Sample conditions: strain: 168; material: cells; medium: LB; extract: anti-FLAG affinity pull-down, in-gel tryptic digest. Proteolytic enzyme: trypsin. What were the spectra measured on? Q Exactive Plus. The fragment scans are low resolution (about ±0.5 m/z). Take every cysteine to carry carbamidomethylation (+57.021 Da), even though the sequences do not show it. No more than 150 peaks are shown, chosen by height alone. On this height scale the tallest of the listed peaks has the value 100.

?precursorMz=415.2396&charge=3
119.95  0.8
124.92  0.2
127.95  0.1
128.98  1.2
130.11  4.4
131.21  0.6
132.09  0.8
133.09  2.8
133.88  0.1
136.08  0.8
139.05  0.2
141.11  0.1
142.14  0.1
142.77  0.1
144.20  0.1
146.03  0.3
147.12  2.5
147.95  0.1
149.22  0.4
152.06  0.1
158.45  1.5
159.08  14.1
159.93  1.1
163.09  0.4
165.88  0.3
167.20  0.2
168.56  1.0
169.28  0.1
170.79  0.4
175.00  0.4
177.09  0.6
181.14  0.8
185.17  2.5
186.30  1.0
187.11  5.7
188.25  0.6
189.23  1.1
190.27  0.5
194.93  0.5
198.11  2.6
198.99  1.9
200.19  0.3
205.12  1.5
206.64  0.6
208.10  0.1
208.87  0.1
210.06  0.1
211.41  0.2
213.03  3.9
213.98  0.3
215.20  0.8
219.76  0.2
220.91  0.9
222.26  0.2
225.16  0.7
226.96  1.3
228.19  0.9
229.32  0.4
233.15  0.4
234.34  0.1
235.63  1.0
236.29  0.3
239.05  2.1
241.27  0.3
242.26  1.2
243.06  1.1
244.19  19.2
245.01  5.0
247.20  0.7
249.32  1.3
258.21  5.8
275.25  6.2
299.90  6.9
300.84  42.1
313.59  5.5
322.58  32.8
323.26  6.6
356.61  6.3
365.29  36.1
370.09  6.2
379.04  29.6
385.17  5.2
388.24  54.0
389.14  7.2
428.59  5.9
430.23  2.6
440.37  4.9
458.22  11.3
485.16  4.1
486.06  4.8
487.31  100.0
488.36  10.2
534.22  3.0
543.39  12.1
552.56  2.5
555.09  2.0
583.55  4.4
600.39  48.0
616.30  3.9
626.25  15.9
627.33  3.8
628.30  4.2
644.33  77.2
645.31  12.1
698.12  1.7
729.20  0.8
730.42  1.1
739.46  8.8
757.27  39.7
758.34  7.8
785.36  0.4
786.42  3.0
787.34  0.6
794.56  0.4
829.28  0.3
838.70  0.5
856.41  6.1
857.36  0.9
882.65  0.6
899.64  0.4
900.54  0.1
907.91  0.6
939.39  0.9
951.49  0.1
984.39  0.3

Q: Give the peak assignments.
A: 147.12 is y1 | 275.25 is y2 | 388.24 is y3 | 487.31 is y4 | 244.19 is y4++ | 600.39 is y5 | 300.84 is y5++ | 786.42 is y6 | 543.39 is y9++ | 458.22 is b5 | 644.33 is b6 | 322.58 is b6++ | 757.27 is b7 | 379.04 is b7++ | 856.41 is b8 | 130.11 is y1-NH3 | 258.21 is y2-NH3 | 198.11 is b3-H2O | 626.25 is b6-H2O | 313.59 is b6-H2O++ | 739.46 is b7-H2O | 389.14 is y3 isotope | 488.36 is y4 isotope | 627.33 is b6-H2O isotope | 645.31 is b6 isotope | 758.34 is b7 isotope | 787.34 is y6 isotope | 857.36 is b8 isotope

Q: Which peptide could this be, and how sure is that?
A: ASGELWIVIQK, 0.99

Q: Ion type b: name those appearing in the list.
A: b5, b6, b7 and b8.